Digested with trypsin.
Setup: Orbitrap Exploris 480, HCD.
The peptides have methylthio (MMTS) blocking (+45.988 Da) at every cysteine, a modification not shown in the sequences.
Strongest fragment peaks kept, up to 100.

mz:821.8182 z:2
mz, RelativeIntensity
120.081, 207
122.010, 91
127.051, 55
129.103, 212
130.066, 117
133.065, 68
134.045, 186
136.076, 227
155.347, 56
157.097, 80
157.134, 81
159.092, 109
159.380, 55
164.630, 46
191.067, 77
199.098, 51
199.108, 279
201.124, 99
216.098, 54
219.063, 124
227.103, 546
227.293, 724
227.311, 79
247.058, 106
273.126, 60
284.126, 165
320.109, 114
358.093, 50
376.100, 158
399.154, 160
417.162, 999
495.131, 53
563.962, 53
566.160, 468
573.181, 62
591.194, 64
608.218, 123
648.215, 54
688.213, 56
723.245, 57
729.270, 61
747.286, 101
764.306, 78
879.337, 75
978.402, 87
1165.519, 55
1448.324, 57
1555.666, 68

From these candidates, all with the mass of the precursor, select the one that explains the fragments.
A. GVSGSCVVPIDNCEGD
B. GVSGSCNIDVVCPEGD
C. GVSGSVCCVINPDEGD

GVSGSCNIDVVCPEGD (B).

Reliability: high, 99%
Labelled peaks: 129.10 [a(2)] | 134.05 [y(1)] | 157.10 [b(2)] | 191.07 [y(2)] | 284.13 [int(PEG)] | 320.11 [y(3)] | 358.09 [int(CPE-18)] | 376.10 [int(CPE)] | 399.15 [y(4)-18] | 417.16 [y(4)] | 566.16 [y(5)] | 747.29 [b(8)-17] | 764.31 [b(8)] | 879.34 [b(9)] | 978.40 [b(10)]